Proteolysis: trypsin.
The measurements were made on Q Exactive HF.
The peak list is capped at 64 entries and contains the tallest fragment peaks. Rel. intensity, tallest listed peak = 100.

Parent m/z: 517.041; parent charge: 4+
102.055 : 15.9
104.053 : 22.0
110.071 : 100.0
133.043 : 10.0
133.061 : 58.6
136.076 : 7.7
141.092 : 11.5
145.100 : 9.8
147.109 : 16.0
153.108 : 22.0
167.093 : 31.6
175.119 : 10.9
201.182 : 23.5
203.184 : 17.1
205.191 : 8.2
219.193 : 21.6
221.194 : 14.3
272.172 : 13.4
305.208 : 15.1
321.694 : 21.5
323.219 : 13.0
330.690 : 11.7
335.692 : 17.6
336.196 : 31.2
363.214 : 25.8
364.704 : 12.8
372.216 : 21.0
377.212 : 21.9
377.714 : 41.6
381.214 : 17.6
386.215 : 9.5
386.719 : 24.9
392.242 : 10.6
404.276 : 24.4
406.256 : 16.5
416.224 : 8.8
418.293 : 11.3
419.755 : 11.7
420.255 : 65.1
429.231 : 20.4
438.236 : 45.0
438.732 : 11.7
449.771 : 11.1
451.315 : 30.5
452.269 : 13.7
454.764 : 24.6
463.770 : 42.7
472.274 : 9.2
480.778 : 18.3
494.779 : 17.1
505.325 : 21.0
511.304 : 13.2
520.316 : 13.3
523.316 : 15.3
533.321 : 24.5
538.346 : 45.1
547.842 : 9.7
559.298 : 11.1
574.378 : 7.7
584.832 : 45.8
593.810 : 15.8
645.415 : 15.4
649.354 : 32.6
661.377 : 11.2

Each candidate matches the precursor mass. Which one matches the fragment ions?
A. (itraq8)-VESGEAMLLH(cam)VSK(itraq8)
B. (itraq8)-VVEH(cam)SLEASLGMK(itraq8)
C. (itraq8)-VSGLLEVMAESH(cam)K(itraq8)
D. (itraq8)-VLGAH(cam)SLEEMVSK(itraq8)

Chosen: D ((itraq8)-VLGAH(cam)SLEEMVSK(itraq8)). Matches among the b and y ions: 4 for A, 3 for B, 2 for C and 10 for D.

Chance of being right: 90%
Labelled peaks:
immonium E	102.055
immonium M	104.053
immonium H	110.071
cleaved tag	305.208
b1	404.276
y12^4+	416.224
b5^2+	420.255
y1	451.315
b6-18^2+	454.764
b6^2+	463.770
b7-18^2+	511.304
b7^2+	520.316
y2	538.346
b3	574.378
b8^2+	584.832
b4	645.415
b9^2+	649.354